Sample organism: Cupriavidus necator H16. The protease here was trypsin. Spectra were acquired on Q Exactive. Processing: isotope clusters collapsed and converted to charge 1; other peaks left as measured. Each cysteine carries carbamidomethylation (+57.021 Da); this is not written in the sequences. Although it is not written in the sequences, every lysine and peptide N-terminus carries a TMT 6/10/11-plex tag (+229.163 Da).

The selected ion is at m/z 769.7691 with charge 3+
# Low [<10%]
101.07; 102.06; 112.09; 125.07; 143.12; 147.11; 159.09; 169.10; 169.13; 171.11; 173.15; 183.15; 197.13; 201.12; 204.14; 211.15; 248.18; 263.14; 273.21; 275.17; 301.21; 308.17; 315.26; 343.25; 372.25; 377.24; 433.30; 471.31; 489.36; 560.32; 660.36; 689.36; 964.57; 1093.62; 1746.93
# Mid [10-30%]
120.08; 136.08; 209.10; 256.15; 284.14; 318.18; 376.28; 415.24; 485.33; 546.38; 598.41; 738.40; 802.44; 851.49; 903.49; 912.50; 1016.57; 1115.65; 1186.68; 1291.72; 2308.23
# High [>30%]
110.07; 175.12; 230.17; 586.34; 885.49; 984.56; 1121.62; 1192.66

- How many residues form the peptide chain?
  The peptide is 21 residues long.

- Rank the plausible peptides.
  AALIGDDVHAVLTLEGSVAAR
Est. probability: 99%

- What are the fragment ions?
  y1 (175.12); y6 (560.32); y7 (689.36); y8 (802.44); y9 (903.49); y10 (1016.57); y11 (1115.65); y12 (1186.68); b1 (301.21); b2 (372.25); b3 (485.33); b4 (598.41); b7 (885.49); b8 (984.56); b9 (1121.62); b10 (1192.66); b11 (1291.72); a1 (273.21); a9 (1093.62); int IG-CO (143.12); int IG (171.11); int HA (209.10); int VHA (308.17); E immonium (102.06); H immonium (110.07); R-NH3 immonium (112.09); intact tag (230.17)

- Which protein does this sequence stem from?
  Argininosuccinate lyase (argH, Q0K7M0), residues 428 to 448.